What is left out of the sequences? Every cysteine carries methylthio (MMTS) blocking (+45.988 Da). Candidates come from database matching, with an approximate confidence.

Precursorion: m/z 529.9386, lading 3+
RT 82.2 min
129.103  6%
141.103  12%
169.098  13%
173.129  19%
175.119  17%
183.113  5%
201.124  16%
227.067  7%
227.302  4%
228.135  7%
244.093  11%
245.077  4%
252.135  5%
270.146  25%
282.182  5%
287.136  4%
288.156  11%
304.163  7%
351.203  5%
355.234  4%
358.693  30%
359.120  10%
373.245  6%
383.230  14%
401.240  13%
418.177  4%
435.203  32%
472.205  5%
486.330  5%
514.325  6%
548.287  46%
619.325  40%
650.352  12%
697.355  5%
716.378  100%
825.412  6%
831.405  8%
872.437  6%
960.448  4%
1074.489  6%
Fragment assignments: y(1) +R at 175.119 | y(2) +E at 304.163 | y(3) +M at 435.203 | y(4) +I at 548.287 | y(5) +A at 619.325 | y(6) +P at 716.378 | y(6)++ at 358.693 | y(7) +D at 831.405 | y(8) +E at 960.448 | y(9) +N at 1074.489 | b(2) +LS at 201.124 | b(3) +S at 288.156 | b(4) +L at 401.240 | b(5) +L at 514.325 | b(8) +NED at 872.437 | y(2)-NH3 at 287.136 | y(3)-NH3 at 418.177 | b(2)-H2O at 183.113 | b(3)-H2O at 270.146 | b(4)-H2O at 383.230 | a(2) at 173.129 | a(4) at 373.245 | a(5) at 486.330 | internal-PA-CO at 141.103 | internal-PA at 169.098 | internal-ED-H2O at 227.067 | internal-LN at 228.135 | internal-NE at 244.093 | internal-ED at 245.077 | internal-PAI at 282.182 | internal-NED at 359.120 | internal-LNED at 472.205
Candidate: LSSLLNEDPAIMER
How sure: confident, 99%
Modifications: none | Formula: C67H114N18O24S | Bond coverage: 12 of 13 | Residues whose order the peaks leave open: L1-S2

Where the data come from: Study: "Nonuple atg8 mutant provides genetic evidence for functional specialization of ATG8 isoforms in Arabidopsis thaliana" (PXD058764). Sample from Arabidopsis thaliana. Sample conditions: strain: Col-0; material: seedlings, 7-day-old; extract: streptavidin pull-down of biotinylated proteins, on-bead trypsin digest. Enzyme used for proteolysis: trypsin. The instrument was Orbitrap Exploris 480, and the fragmentation method was HCD.